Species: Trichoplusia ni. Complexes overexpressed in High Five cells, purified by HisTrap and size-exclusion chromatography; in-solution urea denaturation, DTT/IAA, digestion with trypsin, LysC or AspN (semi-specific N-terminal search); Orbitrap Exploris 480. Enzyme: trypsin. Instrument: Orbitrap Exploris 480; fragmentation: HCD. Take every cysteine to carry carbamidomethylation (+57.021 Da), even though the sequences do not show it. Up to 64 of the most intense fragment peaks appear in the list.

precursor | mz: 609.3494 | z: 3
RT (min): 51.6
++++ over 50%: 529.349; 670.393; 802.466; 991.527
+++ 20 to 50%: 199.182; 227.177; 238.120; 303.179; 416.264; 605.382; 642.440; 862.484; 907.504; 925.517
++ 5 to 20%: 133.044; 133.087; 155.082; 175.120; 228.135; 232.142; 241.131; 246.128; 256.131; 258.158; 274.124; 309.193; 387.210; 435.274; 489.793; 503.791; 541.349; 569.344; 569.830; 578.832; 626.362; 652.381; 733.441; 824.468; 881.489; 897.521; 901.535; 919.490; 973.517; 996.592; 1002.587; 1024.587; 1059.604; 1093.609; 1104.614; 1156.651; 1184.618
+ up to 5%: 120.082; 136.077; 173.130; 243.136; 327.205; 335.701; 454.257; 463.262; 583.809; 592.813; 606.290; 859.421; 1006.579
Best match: TRPTLTPGTVCILLAGR (0.99)
PTMs: only the fixed ones
Calculated monoisotopic mass: 1825.0244 Da
Error: +1.1 ppm
Explained intensity: 76%
Source protein: Large ribosomal subunit protein eL6 (LOC113503104, A0A7E5WJ27)
Protein positions: 117-133
Taxon: Trichoplusia ni
Order not shown by the fragments: T1-R2, P3-L5
Fragment annotation: 133.044 imm C(cam); 155.082 PG internal; 175.120 y1; 199.182 IL-CO internal; 227.177 IL internal; 232.142 y2; 238.120 TPG-H2O internal; 241.131 b2-NH3; 246.128 CI-CO internal; 256.131 TPG internal; 258.158 b2; 274.124 CI internal; 303.179 y3; 335.701 b6^2; 387.210 CIL internal; 416.264 y4; 454.257 b9-H2O^2; 463.262 b9^2; 503.791 b10-H2O^2; 529.349 y5; 541.349 a5; 569.344 b5; 569.830 y11-H2O^2; 578.832 y11^2; 583.809 b11-H2O^2; 592.813 b11^2; 642.440 y6; 652.381 b6-H2O; 670.393 b6; 802.466 y7; 824.468 b8; 897.521 a9; 901.535 y8; 907.504 b9-H2O; 925.517 b9; 996.592 a10; 1002.587 y9; 1006.579 b10-H2O; 1024.587 b10; 1059.604 y10; 1156.651 y11; 1184.618 b11